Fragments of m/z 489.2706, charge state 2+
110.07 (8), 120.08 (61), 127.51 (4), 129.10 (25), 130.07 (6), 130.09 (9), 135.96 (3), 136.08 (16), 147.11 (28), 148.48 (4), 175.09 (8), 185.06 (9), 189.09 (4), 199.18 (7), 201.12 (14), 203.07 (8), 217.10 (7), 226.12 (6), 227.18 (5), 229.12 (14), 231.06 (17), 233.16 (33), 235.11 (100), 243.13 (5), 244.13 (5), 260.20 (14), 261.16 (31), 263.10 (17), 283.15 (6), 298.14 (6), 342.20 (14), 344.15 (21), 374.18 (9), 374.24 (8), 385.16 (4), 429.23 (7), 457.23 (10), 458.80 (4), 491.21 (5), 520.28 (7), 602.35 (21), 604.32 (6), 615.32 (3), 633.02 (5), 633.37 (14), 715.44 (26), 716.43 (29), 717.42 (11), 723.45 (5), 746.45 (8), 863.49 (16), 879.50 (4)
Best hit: DFLDLLNK - 99%
Mods: none
Elemental formula: C45H72N10O14
Theoretical neutral mass: 976.5229 Da
Error: +3.8 ppm
Bonds covered: 6 of 7
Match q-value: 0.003
Neutral mass: 976.527 Da
Residues whose order the peaks leave open: D1-F2
What each peak is:
110.07 8 ?
120.08 61 imm(F)
127.51 4 ?
129.10 25 y1-H2O
130.07 6 ?
130.09 9 y1-NH3
135.96 3 ?
136.08 16 ?
147.11 28 y1
148.48 4 ?
175.09 8 ?
185.06 9 ?
189.09 4 ?
199.18 7 int(LL-CO)
201.12 14 int(LD-CO)
203.07 8 ?
217.10 7 ?
226.12 6 ?
227.18 5 int(LL)
229.12 14 int(LD)
231.06 17 ?
233.16 33 ?
235.11 100 a2
243.13 5 ?
244.13 5 y2-NH3
260.20 14 ?
261.16 31 y2
263.10 17 b2
283.15 6 ?
298.14 6 ?
342.20 14 int(LDL)
344.15 21 ?
374.18 9 ?
374.24 8 y3
385.16 4 ?
429.23 7 ?
457.23 10 ?
458.80 4 ?
491.21 5 b4
520.28 7 ?
602.35 21 y5
604.32 6 ?
615.32 3 ?
633.02 5 ?
633.37 14 ?
715.44 26 y6
716.43 29 ?
717.42 11 ?
723.45 5 ?
746.45 8 ?
863.49 16 ?
879.50 4 ?

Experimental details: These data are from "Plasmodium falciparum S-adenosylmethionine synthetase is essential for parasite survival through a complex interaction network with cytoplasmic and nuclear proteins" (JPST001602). Conditions of this sample: organism: Plasmodium falciparum; strain: NF54; extract: streptavidin pull-down of biotinylated proteins; method: nanoLC-MS/MS Orbitrap Exploris 480 DDA positive mode. Digested with trypsin. The technique used to fragment the peptides was HCD.